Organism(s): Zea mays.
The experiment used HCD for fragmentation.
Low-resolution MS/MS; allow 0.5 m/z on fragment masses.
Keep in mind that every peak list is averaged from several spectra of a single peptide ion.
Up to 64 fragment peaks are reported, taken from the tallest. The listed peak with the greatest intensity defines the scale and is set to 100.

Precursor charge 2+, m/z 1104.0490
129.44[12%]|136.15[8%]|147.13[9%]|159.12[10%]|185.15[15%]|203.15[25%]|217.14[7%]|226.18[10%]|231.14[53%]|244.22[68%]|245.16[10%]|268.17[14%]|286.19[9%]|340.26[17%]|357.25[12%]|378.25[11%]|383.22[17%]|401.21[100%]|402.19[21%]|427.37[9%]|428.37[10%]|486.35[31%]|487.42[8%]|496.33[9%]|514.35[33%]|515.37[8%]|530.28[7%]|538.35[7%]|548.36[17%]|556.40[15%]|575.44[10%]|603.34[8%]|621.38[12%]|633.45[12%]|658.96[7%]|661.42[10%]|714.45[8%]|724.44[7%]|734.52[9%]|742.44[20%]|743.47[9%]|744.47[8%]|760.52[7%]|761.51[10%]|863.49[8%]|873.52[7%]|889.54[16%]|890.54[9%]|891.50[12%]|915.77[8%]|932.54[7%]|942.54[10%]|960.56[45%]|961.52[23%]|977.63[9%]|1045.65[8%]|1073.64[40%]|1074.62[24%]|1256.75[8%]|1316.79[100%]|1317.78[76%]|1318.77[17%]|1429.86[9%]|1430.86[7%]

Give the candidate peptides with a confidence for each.
TEFPSTDIPLESEWFAIPK
Match probability: 99%

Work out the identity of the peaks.
147.13 (y1); 159.12 (Imm-W); 203.15 (a2); 226.18 (y2-18); 231.14 (b2); 244.22 (y2); 340.26 (y3-17); 357.25 (y3); 378.25 (b3); 428.37 (y4); 575.44 (y5); 658.96 (y11(2+)); 760.52 (b7-18); 761.51 (y6); 863.49 (a8); 890.54 (y7); 891.50 (b8); 915.77 (y16(2+)); 960.56 (y8-17 or a9); 977.63 (y8); 1073.64 (a10); 1316.79 (y11); 1429.86 (y12); 1430.86 (y12 13C)

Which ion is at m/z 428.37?
The peak at m/z 428.37 belongs to y4, i.e. the last 4 residues (AIPK), charge 1+.

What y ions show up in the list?
y1, y2, y3, y4, y5, y6, y7, y8, y11, y12 and y16.

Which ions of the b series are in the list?
b2, b3 and b8.